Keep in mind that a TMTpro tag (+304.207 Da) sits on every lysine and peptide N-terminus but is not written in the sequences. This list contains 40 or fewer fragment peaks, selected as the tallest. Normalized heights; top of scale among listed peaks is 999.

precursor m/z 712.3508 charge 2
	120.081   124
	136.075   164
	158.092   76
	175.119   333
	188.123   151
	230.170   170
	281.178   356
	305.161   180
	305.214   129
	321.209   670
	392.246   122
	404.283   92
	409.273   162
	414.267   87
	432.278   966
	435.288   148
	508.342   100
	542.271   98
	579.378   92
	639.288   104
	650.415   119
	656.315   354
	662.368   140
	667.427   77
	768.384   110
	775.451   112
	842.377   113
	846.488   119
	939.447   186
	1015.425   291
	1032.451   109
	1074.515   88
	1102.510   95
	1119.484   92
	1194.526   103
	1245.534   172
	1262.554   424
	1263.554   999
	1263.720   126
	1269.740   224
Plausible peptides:
1. SW[Trp->Kynurenin]GENGYFR | good, 90%
Molecular formula: C58[13C]7H91N15[15N]2O19
Error: +1.2 ppm
Intensity explained: 32%
Order not shown by the fragments: G3-E4
Ion assignments:
- immonium F, 120.08
- immonium Y, 136.08
- y(1)-NH3, 158.09
- y(1), 175.12
- y(2)-NH3, 305.16
- cleaved tag, 305.21
- b(1), 392.25
- y(4), 542.27
- y(5)-NH3, 639.29
- y(5), 656.32
- b(4), 768.38
- y(7), 842.38
- b(6), 939.45
- y(8)-NH3, 1015.43
- y(8), 1032.45
- a(7), 1074.52
- b(7), 1102.51

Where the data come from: Species: Mus musculus. Cleavage enzyme: trypsin. Instrument | Orbitrap Fusion Lumos.